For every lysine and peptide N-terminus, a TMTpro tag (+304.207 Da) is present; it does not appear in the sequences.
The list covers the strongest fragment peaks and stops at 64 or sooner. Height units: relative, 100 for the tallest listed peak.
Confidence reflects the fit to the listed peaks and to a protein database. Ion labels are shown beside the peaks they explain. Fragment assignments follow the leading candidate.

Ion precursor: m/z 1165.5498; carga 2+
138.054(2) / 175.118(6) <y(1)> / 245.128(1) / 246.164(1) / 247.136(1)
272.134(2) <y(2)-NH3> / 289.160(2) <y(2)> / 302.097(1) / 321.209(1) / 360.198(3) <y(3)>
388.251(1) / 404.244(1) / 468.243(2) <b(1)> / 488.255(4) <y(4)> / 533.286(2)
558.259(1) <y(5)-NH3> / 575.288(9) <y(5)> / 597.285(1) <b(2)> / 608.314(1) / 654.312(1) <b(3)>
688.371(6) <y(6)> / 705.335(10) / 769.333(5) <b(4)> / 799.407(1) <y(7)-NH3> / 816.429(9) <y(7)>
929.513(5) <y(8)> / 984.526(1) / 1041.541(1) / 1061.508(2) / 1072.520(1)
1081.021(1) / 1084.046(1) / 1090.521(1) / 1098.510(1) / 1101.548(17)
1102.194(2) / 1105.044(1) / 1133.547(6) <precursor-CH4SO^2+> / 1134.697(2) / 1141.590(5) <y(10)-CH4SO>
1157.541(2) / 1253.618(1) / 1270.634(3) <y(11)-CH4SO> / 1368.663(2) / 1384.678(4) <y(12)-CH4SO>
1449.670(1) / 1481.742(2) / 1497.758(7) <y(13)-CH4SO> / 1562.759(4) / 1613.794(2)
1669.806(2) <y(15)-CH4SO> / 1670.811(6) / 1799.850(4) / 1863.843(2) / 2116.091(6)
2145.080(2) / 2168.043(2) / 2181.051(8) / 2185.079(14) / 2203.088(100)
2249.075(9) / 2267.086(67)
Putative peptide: M[+31.9898]EGDLNEM[+15.9949]EIQLSQANR (prob. 90%)
Modified residues: dioxidation on M1 and oxidation on M8
Calculated monoisotopic mass: 2329.0851 Da
Precursor mass error: -0.0 ppm
Matched intensity: 23%
Bonds covered: 12 of 16
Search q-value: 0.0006
Order not fixed by the main ion series: L5-E9

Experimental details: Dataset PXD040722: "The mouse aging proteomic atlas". Source organism: Mus musculus. Recorded for this sample: strain: C57BL/6J; genotype: wild type; mixed in run: ages 6, 15, 24 and 30 months. Proteins were subjected to digestion with trypsin. The experiment used Orbitrap Fusion Lumos as its mass spectrometer.